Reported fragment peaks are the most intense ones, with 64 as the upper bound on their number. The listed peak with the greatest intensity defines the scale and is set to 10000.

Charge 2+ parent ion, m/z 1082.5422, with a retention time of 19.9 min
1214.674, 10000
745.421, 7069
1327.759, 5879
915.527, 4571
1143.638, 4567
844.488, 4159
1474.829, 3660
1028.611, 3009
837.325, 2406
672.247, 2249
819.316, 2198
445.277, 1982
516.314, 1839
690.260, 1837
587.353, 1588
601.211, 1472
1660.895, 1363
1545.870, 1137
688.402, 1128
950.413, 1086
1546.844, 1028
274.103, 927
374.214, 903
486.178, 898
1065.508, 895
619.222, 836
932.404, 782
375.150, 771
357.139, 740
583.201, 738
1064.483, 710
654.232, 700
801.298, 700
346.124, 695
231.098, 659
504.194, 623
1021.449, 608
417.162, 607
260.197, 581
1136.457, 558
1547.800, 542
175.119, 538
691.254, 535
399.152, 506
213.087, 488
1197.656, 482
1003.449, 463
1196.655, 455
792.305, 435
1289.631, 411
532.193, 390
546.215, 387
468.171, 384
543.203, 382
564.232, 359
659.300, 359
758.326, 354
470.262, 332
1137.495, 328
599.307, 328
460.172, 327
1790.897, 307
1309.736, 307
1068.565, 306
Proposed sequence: SGETEDAFIADLAVGTAAGQIK
Reliability: confident
Molecular formula: C93H150N24O35 | Bond coverage: 17 of 21 | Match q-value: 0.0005 | Measured neutral mass: 2163.070 Da | Residues whose order the peaks leave open: S1-E3, G19-Q20, I21-K22
Labelled peaks: y2 at 260.197; y4 at 445.277; y5 at 516.314; y6 at 587.353; y7 at 688.402; y8 at 745.421; y9 at 844.488; y10 at 915.527; y11 at 1028.611; y12 at 1143.638; y13 at 1214.674; y14 at 1327.759; y15 at 1474.829; y16 at 1545.870; y17 at 1660.895; b3 at 274.103; b4 at 375.150; b5 at 504.194; b6 at 619.222; b7 at 690.260; b8 at 837.325; b9 at 950.413; b10 at 1021.449; y13-H2O at 1196.655; y13-NH3 at 1197.656; b4-H2O at 357.139; b6-H2O at 601.211; b7-H2O at 672.247; b8-H2O at 819.316; b9-H2O at 932.404; int ET-H2O at 213.087; int ET at 231.098; int TED at 346.124; int GETE at 417.162

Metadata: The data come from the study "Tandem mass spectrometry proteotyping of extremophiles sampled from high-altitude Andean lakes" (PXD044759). Experimental condition: organism: unclassified Chromatiaceae bacterium; strain: isolate SS13; material: cells. Digestion of the proteins employed trypsin. Mass spectrometer: Q Exactive HF.